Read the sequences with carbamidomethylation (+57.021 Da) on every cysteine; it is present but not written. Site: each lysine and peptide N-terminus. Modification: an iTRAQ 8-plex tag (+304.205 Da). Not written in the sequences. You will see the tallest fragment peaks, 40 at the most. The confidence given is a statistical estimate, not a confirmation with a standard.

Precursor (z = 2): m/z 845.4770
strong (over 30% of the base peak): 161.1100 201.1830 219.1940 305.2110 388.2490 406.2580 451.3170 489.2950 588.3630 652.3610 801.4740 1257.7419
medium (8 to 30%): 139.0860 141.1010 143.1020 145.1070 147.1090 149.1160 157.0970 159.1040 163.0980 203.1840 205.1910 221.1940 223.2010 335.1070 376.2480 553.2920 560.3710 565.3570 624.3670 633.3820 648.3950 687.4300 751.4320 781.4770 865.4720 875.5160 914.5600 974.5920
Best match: TM[Oxidation]VVNLM[Oxidation]NK (very strong)
Calculated mass: 1688.9415 Da; Mass error: -1.2 ppm; Intensity explained: 42%; Cleavages seen: 7 of 8; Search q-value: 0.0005; Protein match: Aminopeptidase (PHATRDRAFT_29758, B7G824); Organism: Phaeodactylum tricornutum; Precursor neutral mass: 1688.939 Da; Residues the ladder does not order: L6-M7
Peak assignments:
305.2110: cleaved tag
406.2580: b1
451.3170: y1
489.2950: b2-CH4SO
553.2920: b2
565.3570: y2
588.3630: b3-CH4SO
624.3670: a3
648.3950: y3-CH4SO
652.3610: b3
687.4300: b4-CH4SO
751.4320: b4
801.4740: b5-CH4SO
865.4720: b5
875.5160: y5-CH4SO
914.5600: b6-CH4SO
974.5920: y6-CH4SO

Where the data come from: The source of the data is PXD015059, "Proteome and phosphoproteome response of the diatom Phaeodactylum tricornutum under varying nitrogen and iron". The sample was prepared from Phaeodactylum tricornutum. Digested with trypsin. Analysis was carried out on LTQ Orbitrap Velos.